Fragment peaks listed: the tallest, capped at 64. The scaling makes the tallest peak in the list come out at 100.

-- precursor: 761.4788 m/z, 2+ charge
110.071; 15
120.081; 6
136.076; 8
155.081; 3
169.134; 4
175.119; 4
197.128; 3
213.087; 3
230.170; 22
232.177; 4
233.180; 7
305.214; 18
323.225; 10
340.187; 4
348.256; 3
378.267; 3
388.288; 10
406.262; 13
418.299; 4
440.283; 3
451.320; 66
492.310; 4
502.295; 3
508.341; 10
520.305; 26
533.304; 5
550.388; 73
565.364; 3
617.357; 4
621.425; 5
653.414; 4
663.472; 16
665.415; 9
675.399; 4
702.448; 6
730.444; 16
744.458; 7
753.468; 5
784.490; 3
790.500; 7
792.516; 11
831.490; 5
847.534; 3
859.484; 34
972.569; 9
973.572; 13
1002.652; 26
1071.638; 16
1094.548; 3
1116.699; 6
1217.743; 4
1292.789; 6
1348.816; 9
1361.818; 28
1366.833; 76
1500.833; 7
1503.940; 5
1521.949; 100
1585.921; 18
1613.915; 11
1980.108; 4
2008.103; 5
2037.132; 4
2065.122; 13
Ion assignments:
m/z 451.32: y1 +K(+304.21)
m/z 550.39: y2 +V
m/z 663.47: y3 +I
m/z 792.52: y4 +E
m/z 1002.65: y6 +PL
m/z 1116.70: y7 +N
m/z 406.26: b1 +(+304.21)-T
m/z 520.31: b2 +N
m/z 617.36: b3 +P
m/z 730.44: b4 +L
m/z 859.48: b5 +E
m/z 972.57: b6 +I
m/z 1071.64: b7 +V
m/z 502.30: b2-H2O
m/z 378.27: a1
m/z 492.31: a2
m/z 702.45: a4
m/z 831.49: a5
m/z 1521.95: p
m/z 340.19: PLE internal
m/z 305.21: intact tag
Candidate: (+304.21)-TNPLEIVK(+304.21)
Confidence: confident
PTMs: a TMTpro tag on the N-terminus and a TMTpro tag on K8
Chemical formula: C57[13C]14H122N12[15N]4O19
Monoisotopic mass: 1520.9423 Da
Error: +0.5 ppm
Intensity explained: 55%
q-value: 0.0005
Measured neutral mass: 1520.943 Da
Cleavage: one end was not made by the enzyme
Order not shown by the fragments: none

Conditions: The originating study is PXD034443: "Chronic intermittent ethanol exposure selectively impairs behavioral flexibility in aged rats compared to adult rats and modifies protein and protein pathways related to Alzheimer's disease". Organism: Rattus norvegicus. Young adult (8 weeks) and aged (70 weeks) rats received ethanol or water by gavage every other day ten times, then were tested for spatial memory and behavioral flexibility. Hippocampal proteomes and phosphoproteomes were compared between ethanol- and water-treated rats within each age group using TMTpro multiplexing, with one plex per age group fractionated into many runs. Sample details: material: hippocampus; time: young adult (8 weeks old at start); tmt mix: ethanol gavage and water gavage rats; fraction: 9. Proteins were digested with trypsin. Acquisition instrument: Q Exactive HF.